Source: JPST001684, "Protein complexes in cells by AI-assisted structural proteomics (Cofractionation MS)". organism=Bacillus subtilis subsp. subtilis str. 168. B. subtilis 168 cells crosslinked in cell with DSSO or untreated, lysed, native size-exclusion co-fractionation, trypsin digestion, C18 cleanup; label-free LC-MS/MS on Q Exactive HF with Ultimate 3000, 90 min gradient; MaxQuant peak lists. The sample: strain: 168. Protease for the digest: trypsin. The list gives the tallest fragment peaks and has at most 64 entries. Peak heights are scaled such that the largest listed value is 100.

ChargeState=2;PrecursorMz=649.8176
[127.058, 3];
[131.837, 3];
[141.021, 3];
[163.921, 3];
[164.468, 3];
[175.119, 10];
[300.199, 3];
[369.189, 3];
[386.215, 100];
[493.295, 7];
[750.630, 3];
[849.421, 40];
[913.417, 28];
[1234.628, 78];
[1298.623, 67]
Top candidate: RPGSM(ox)GPVDPNR - 0.60; else something unlisted - 0.40
Measured neutral mass: 1297.621 Da
Annotated peaks: y1 175.119 | y3-NH3 369.189 | y3 386.215 | b9-CH4SO 849.421 | b9 913.417 | p 1298.623